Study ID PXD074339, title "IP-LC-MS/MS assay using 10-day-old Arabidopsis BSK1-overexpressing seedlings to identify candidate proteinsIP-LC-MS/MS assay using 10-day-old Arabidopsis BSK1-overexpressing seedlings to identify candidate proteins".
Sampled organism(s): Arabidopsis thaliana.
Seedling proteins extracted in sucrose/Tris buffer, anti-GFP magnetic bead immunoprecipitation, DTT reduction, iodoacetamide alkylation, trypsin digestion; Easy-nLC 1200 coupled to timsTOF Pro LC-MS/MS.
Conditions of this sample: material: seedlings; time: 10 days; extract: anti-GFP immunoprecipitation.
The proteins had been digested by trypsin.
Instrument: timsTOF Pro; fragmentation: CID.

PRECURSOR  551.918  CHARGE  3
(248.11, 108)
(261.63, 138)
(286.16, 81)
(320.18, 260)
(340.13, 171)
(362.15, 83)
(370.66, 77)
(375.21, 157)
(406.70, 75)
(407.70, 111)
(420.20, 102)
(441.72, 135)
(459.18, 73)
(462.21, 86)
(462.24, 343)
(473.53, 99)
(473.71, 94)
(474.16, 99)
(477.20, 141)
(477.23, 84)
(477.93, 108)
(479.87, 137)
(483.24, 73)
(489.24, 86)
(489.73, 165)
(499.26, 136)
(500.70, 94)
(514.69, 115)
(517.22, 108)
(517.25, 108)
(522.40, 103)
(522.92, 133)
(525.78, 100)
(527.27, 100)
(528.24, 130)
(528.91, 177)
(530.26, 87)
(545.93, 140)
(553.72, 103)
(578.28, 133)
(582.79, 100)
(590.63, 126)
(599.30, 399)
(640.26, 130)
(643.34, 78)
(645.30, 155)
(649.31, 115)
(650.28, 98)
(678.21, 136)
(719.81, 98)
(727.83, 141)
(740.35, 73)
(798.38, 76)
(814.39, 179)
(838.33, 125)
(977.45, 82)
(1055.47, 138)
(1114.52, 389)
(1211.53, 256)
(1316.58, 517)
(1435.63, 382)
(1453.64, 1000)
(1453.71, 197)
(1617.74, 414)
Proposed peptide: SLHSDHYSQHSAER
Confidence in the match: 99%
Could also be: none close
Modified residues: none
Calculated monoisotopic mass: 1652.7291 Da
Bonds covered: 9 of 13
Observed mass: 1652.732 Da
Peaks accounted for: 286.16: y(2)-H2O; 340.13: internal HSD; 375.21: y(3); 407.70: y(7) 2+; 462.24: y(4); 489.24: y(8) 2+; 522.92: y(13) 3+; 528.24: b(9) 2+; 545.93: parent-H2O 3+; 599.30: y(5); 650.28: y(11)-NH3 2+; 814.39: y(7); 977.45: y(8); 1055.47: b(9); 1114.52: y(9); 1316.58: y(11); 1435.63: y(12)-H2O; 1453.64: y(12)